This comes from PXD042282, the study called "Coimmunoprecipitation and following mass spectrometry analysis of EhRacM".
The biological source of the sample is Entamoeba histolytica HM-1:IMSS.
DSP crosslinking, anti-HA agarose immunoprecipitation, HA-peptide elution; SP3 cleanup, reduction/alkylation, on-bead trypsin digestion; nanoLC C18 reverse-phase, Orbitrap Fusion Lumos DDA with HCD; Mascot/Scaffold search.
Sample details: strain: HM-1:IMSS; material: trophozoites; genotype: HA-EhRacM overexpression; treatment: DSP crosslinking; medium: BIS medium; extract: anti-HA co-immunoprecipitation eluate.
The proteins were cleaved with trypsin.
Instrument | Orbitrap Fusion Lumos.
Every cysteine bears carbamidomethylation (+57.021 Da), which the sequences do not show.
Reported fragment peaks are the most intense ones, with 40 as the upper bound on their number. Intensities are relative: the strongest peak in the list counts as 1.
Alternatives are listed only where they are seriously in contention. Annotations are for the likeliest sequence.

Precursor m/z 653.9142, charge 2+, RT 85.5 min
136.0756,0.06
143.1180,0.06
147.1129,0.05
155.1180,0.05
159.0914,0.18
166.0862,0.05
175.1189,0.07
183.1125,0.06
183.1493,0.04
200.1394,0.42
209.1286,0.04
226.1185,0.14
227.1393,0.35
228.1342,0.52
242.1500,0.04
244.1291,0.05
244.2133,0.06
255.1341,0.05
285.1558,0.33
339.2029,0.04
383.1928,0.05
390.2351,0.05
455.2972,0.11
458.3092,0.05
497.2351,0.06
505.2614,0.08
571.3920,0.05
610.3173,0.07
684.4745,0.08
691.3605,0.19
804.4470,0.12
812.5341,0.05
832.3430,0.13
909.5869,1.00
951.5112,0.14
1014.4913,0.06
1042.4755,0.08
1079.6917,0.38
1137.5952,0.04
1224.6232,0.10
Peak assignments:
175.1189	y1
458.3092	y4
571.3920	y5
684.4745	y6
812.5341	y7
909.5869	y8
455.2972	y8^2
1079.6917	y10
228.1342	b2
285.1558	b3
200.1394	a2
226.1185	int. PQ
242.1500	int. QL
339.2029	int. LPQ
Putative peptide: NIGLPQLIAVIR
Estimated confidence: 0.99
Mods: none; Elemental formula: C60H107N17O15; Explained intensity: 59%; Backbone bonds with an ion: 8 of 11; Protein match: phenylalanine--tRNA ligase (EHI_078230, C4M538); Residues: 377-388; Neutral mass: 1305.814 Da